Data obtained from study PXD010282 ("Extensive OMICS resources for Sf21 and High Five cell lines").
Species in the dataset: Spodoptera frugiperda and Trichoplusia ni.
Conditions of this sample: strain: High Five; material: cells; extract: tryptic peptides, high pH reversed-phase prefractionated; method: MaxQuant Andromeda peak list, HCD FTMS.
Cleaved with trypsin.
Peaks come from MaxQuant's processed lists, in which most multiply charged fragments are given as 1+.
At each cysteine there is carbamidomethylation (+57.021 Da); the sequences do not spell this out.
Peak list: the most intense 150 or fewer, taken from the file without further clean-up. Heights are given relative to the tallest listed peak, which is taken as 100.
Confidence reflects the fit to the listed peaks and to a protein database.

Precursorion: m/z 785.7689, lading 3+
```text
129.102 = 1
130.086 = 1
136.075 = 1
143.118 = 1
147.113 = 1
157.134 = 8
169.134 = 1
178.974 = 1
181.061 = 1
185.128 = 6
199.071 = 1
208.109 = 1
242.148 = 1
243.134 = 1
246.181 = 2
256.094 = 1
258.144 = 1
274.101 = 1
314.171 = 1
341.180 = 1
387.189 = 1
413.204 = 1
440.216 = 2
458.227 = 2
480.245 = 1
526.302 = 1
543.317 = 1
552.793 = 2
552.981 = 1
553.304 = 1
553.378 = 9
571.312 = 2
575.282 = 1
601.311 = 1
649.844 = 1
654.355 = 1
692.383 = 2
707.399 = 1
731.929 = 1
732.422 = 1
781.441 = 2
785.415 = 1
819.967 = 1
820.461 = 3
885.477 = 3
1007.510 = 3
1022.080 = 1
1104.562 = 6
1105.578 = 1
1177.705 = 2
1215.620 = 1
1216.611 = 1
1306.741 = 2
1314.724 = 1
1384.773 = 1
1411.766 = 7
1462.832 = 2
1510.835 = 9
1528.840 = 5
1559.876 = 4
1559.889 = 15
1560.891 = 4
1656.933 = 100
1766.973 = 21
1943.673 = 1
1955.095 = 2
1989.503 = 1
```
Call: ALESGLQPPGVELERPEPPIVK
Chance of being right: 0.99
Mass error: +0.1 ppm
Cleavages seen: 13 of 21
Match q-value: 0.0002
Residues whose order the peaks leave open: A1-L2, G10-V11, L13-E17, P18-I20
Matched peaks:
mz,ion
129.10,y1-H2O+
130.09,y1-NH3+
147.11,y1+
157.13,a2+
185.13,b2+
242.15,int. LQ
243.13,int. LE
246.18,y2+
258.14,int. SGL
314.17,b3+
387.19,int. LESG
440.22,b5-H2O+
458.23,b5+
480.25,int. PPGVE
543.32,a6+
553.30,b6-H2O+
553.38,y5+
571.31,b6+
731.93,y13++
819.97,y15-H2O++
820.46,y15-NH3++
1177.71,y10+
1306.74,y11+
1462.83,y13+
1559.88,y14+
1560.89,y14+ isotope
1656.93,y15+
1766.97,y16-H2O+
1955.10,y18+